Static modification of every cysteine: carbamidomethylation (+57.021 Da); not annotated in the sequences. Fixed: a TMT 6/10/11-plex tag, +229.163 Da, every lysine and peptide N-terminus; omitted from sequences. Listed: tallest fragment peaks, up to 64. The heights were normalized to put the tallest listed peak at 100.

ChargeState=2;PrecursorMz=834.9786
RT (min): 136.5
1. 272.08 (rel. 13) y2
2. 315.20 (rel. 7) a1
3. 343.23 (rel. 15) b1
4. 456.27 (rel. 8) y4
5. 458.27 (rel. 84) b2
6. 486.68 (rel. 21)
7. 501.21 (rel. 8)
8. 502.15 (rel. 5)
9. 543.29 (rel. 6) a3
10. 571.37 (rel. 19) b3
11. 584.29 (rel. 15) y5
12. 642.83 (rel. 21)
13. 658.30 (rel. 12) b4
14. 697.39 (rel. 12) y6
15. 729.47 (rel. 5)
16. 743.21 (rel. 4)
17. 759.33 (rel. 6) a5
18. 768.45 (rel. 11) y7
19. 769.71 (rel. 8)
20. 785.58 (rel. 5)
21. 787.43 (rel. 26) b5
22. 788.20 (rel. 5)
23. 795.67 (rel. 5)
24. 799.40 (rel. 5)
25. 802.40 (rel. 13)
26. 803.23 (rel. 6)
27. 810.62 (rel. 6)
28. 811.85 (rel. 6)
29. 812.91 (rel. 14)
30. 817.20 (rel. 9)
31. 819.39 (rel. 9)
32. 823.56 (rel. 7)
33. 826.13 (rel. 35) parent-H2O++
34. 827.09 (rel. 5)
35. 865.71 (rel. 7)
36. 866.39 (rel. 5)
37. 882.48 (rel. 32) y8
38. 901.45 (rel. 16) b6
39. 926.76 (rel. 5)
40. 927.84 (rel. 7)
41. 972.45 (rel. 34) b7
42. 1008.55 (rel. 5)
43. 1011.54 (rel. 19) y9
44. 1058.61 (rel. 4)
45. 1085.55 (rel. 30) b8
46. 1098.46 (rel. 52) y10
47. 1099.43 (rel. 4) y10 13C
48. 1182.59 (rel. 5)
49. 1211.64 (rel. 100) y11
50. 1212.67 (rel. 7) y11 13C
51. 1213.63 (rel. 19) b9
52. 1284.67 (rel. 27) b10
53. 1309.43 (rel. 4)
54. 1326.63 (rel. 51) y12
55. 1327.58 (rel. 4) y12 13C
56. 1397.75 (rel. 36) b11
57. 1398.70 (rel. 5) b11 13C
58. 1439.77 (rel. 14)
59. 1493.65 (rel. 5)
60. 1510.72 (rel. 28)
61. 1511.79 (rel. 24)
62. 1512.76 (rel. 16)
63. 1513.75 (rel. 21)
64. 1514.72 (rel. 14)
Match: LDLSENAIQAIPR (99%)
Modified residues: only the fixed ones; Chemical formula: C70[13C]4H126N19[15N]O23; Theoretical neutral mass: 1667.9409 Da; Precursor error: +1.0 ppm; Share of listed intensity explained: 68%; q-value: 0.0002; From protein: Slit homolog 1 protein (SLIT1, O75093); Position in protein: 138-150; Precursor neutral mass: 1667.943 Da

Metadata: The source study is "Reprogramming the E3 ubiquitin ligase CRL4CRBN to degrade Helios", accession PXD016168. The origin of the sample is Homo sapiens. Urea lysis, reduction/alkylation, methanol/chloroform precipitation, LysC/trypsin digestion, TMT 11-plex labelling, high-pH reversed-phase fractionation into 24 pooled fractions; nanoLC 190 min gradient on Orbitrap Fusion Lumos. Sample conditions: run type: fraction series; strain: Jurkat; material: cells; health: T-cell acute lymphoblastic leukemia cell line; time: 4 hours; tmt channels: vehicle (DMSO) x3, ALV1 1 µM, ALV2 1 µM; fraction: 1. Cleaved with trypsin. Spectra were acquired by CID fragmentation; the instrument was Orbitrap Fusion Lumos. Low-resolution MS/MS; allow 0.5 m/z on fragment masses.